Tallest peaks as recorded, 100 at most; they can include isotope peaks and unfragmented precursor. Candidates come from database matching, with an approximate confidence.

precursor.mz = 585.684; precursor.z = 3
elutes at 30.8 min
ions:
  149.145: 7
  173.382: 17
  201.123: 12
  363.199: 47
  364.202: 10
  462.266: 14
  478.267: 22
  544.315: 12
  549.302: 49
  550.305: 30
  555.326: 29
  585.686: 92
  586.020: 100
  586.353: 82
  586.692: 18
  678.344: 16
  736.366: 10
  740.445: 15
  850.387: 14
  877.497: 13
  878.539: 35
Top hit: RVVGQLSHPLLPPSVR (confidence 0.90)
PTMs: none | Elemental formula: C79H135N25O20 | Calculated mass: 1754.0315 Da | Explained intensity: 61% | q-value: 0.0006 | Protein match: Outer membrane protein assembly factor BamB (FEAC_29150, A0A0D8FPZ5) | Measured neutral mass: 1754.030 Da | Order taken from the database: R1-S7, P9-L10, P12-R16
Fragment assignments:
mz,ion
555.326,y5
878.539,y8
740.445,b7
877.497,b8
544.315,b10++
585.686,parent+++
586.020,parent+++ M+1
586.353,parent+++ M+2
586.692,parent+++ M+3

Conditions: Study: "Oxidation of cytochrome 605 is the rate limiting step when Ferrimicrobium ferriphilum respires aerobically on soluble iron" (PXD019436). Sample species: Ferrimicrobium acidiphilum DSM 19497. Sample details: strain: DSM 19497; material: cells. The digestion used trypsin. How were the spectra acquired? On Orbitrap Fusion, using HCD.